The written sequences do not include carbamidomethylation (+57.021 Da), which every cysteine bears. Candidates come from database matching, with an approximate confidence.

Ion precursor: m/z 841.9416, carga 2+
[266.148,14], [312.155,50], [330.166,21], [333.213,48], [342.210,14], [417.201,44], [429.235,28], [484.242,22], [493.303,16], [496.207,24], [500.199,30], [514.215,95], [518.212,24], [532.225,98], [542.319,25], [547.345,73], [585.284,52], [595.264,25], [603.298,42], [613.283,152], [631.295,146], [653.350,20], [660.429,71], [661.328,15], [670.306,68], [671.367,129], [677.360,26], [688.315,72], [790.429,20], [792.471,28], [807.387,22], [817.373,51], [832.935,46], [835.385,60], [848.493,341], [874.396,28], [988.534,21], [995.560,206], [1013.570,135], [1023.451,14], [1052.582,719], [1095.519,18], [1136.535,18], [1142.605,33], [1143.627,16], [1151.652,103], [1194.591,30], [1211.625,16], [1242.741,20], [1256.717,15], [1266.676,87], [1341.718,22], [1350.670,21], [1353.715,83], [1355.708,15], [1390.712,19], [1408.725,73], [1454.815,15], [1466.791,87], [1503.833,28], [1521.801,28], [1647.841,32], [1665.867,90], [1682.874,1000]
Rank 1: ESISDVGFGMLK[hydroxyisobutyryl]SVK [very likely]
Modified residues: hydroxyisobutyrylation on K12 | Calculated monoisotopic mass: 1681.8597 Da | Mass error: +5.3 ppm | Explained intensity: 78% | Bond coverage: 10 of 14 | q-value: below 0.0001 | Precursor neutral mass: 1681.869 Da | Order not fixed by the main ion series: E1-S2, G9-M10, S13-K15
Interpreted peaks: b(3)-H2O 312.155, b(3) 330.166, y(3) 333.213, b(4) 417.201, b(5)-H2O 514.215, b(5) 532.225, y(4) 547.345, a(6) 603.298, b(6)-H2O 613.283, b(6) 631.295, y(5) 660.429, b(7)-H2O 670.306, y(12)^2 677.360, b(7) 688.315, a(8) 807.387, b(8)-H2O 817.373, precursor-H2O^2 832.935, b(8) 835.385, y(7) 848.493, b(9)-H2O 874.396, y(8) 995.560, b(10) 1023.451, y(9) 1052.582, b(11) 1136.535, y(10) 1151.652, y(11) 1266.676, b(12) 1350.670, y(12) 1353.715, y(13) 1466.791, precursor 1682.874

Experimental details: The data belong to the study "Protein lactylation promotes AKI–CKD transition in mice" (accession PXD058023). The sample was taken from Mus musculus. Recorded for this sample: material: kidney. The peptides result from digestion with trypsin. Acquisition was done on timsTOF Pro. Note that fragments of known charge are reported as if singly charged.